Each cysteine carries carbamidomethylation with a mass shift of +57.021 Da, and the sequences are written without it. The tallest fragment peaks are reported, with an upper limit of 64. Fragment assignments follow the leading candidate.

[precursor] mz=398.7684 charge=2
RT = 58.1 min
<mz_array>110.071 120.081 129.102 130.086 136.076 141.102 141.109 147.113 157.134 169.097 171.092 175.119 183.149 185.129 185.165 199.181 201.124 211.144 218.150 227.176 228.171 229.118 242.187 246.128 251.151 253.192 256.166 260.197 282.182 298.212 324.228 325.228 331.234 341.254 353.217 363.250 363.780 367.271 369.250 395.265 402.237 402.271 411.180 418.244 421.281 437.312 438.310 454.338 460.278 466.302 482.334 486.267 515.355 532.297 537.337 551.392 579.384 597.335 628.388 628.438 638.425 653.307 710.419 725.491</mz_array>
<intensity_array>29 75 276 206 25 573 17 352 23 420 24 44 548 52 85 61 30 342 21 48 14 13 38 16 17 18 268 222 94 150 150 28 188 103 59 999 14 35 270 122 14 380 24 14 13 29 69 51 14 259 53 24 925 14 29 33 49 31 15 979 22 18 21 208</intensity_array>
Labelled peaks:
147.113: y1
260.197: y2
331.234: y3
402.271: y4
515.355: y5
628.438: y6
725.491: y7
363.250: y7++
169.097: b2
282.182: b3
395.265: b4
466.302: b5
537.337: b6
129.102: y1-H2O
130.086: y1-NH3
242.187: y2-H2O
141.102: a2
367.271: a4
438.310: a5
157.134: int LA-CO
183.149: int PL-CO
185.129: int LA
199.181: int LL-CO
211.144: int PL
227.176: int LL
256.166: int LAA
298.212: int LLA
324.228: int PLL
369.250: int LLAA
579.384: int PLLAAL
Likeliest peptide: APLLAALK
P(correct): 0.99
Mods: none | Molecular formula: C38H69N9O9 | Calculated mass: 795.5218 Da | Error: +0.5 ppm | Explained intensity: 89% | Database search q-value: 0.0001 | Observed mass: 795.522 Da | Stretches of unproven order: none

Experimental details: Protease used: trypsin. Recorded with HCD fragmentation (instrument: Orbitrap Exploris 480).